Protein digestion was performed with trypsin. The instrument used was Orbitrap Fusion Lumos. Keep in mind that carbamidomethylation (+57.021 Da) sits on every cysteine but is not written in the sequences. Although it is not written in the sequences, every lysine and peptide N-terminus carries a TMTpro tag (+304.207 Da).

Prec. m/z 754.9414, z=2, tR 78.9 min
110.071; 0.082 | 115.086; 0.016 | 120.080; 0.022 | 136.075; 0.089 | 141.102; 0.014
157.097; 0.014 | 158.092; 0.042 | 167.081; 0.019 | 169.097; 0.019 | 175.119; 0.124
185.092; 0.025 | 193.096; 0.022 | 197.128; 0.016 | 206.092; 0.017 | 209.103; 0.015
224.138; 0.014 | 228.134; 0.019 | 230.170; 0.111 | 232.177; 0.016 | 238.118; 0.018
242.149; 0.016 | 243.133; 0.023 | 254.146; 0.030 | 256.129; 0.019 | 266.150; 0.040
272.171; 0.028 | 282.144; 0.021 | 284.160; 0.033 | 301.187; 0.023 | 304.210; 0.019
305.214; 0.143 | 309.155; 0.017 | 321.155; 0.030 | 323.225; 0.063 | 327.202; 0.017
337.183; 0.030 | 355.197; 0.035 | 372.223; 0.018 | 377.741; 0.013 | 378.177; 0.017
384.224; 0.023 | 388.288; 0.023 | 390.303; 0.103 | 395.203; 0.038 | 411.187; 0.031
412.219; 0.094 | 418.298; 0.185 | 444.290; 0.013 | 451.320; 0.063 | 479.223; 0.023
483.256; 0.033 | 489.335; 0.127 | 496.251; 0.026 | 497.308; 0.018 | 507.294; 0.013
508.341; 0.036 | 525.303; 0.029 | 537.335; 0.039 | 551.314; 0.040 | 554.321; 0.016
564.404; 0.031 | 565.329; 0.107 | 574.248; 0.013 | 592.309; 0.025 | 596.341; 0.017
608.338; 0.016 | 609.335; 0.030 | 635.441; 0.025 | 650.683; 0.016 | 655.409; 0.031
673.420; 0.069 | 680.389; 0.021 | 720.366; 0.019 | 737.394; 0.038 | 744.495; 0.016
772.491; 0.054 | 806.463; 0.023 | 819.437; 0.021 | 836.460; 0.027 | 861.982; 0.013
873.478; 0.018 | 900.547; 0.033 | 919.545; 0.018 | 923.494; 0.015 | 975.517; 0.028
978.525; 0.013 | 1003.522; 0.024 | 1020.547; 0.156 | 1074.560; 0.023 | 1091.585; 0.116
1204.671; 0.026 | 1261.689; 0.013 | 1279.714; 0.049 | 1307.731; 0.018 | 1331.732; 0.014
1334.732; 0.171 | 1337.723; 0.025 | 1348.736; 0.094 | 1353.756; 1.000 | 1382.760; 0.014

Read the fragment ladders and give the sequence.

The precursor ion at m/z 754.9414 carries charge 2+, so its neutral mass is 1507.868 Da.

y fragments, read from the C-terminus, starting with one water and one proton (19.018):
y1 175.119: +156.101 = R
y3 395.203: +220.084 = possibly G + Y (order not shown)
y4 496.251: +101.048 = T
y5 609.335: +113.084 = L/I
y6 737.394: +128.059 = Q
y7 836.460: +99.066 = V
y8 923.494: +87.034 = S
y9 1020.547: +97.053 = P
y10 1091.585: +71.038 = A
From: last y ion; to: whole peptide (MH+); difference: 417.29 = L/I with the terminal +304.21

The b series goes from the N-terminus, and its starting value is a proton (1.007):
b1 418.298: +417.291 = L/I with the terminal +304.21
b2 489.335: +71.037 = A
b4 673.420: +184.085 = possibly P + S (order not shown)
b5 772.491: +99.071 = V
b6 900.547: +128.056 = Q

These steps get as far as LAPSVQLT(220.084 Da)R, leaving the gaps open. L stands for leucine or isoleucine, which have the same mass.

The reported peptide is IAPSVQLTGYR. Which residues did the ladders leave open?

- GY: calculated 220.085, observed 220.084
Its calculated mass is 1507.868 Da, and the precursor gives 1507.868.

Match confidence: confident, 99%
Fragment matches: 418.298: b1, 1020.547: y9, 305.214: whole tag, 489.335: b2, 175.119: y1, 1091.585: y10, 390.303: a1, 412.219: PSVQ internal, 136.075: Imm-Y, 673.420: b4, 772.491: b5, 158.092: y1-NH3, 266.150: PSV-H2O internal, 737.394: y6, 395.203: y3, 355.197: APSV internal, 900.547: b6, 284.160: PSV internal, 655.409: b4-H2O, 609.335: y5, 321.155: y2-NH3, 525.303: PSVQL internal, 836.460: y7, 496.251: y4, 592.309: y5-NH3, 1003.522: y9-NH3, 1074.560: y10-NH3, 479.223: y4-NH3, 819.437: y7-NH3, 720.366: y6-NH3, 256.129: APS internal, 238.118: APS-H2O internal, 378.177: y3-NH3, 744.495: a5, 923.494: y8